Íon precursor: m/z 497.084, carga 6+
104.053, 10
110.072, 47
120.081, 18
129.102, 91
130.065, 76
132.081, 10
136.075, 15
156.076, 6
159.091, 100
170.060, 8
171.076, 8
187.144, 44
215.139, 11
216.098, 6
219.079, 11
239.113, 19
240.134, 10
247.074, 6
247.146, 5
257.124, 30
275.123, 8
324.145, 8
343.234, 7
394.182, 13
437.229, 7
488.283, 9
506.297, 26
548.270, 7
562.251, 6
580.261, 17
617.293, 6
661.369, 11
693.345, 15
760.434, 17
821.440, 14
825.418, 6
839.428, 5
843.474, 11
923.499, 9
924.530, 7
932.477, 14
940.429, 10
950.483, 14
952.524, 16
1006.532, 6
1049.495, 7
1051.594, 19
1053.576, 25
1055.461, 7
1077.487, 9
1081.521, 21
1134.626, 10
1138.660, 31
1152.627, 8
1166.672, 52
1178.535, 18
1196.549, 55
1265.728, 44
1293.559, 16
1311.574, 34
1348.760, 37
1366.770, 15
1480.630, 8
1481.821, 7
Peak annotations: 257.12 (y2 +HT); 394.18 (y3 +H); 580.26 (y4 +W); 693.35 (y5 +I); 821.44 (y6 +K); 950.48 (y7 +E); 1081.52 (y8 +M); 1196.55 (y9 +D); 1311.57 (y10 +D); 215.14 (b2 +TL); 343.23 (b3 +K); 506.30 (b4 +Y); 1265.73 (b11); 1366.77 (b12 +T); 239.11 (y2-H2O); 562.25 (y4-H2O); 932.48 (y7-H2O); 1178.54 (y9-H2O); 1293.56 (y10-H2O); 1480.63 (y11-NH3); 488.28 (b4-H2O); 1134.63 (b10-H2O); 1348.76 (b12-H2O); 187.14 (a2); 216.10 (int(TN)); 219.08 (int(DM-CO)); 247.07 (int(DM)); 275.12 (int(HH)); 324.15 (int(WH)); 437.23 (int(IWH)); 104.05 (imm. M); 110.07 (imm. H); 136.08 (imm. Y); 159.09 (imm. W)
Suggested sequence: TLKYPIEHGIITNWDDMEKIWHHT [confident, 99%]
Formula: C137H201N35O38S
Backbone bonds with an ion: 14 of 23
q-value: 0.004

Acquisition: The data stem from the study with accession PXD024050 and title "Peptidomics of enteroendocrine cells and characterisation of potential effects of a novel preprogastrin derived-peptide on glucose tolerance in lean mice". Organism(s): Mus musculus. No protease step here; the peptides were measured undigested. Mass spectrometer used: Q Exactive.